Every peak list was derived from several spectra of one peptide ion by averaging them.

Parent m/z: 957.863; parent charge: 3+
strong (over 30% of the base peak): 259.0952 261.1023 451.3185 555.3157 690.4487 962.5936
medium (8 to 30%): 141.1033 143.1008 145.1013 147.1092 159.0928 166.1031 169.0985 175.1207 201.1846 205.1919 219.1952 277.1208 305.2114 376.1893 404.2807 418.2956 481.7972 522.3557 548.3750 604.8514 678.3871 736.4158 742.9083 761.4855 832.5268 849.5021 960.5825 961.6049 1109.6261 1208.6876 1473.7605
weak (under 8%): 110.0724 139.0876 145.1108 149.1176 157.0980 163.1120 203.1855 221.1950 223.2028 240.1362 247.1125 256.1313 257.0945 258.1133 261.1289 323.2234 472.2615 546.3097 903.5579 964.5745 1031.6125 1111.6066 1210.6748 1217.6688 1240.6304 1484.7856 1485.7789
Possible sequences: {"[iTRAQ8plex]-VSTGSLIM[Oxidation]VFEVAGEAGAAAPAAK[iTRAQ8plex]": "very strong"}
PTMs: an iTRAQ 8-plex tag on the N-terminus, oxidation on M8 and an iTRAQ 8-plex tag on K24; Molecular formula: C113[13C]14H211N31[15N]2O39S; Calculated monoisotopic mass: 2870.5673 Da; Explained intensity: 38%; Backbone bonds with an ion: 16 of 23
Fragment matches:
m/z 451.3185: y1
m/z 522.3557: y2
m/z 690.4487: y4
m/z 761.4855: y5
m/z 832.5268: y6
m/z 903.5579: y7
m/z 960.5825: y8
m/z 1031.6125: y9
m/z 1217.6688: y11
m/z 404.2807: b1
m/z 736.4158: b5
m/z 849.5021: b6
m/z 962.5936: b7
m/z 1109.6261: b8
m/z 1208.6876: b9
m/z 1484.7856: b11
m/z 240.1362: internal AAP
m/z 258.1133: internal AGE
m/z 376.1893: internal VFE
m/z 305.2114: whole tag
m/z 1485.7789: b11 isotope

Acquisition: The sample was prepared from Escherichia coli. Peptides were fragmented with HCD.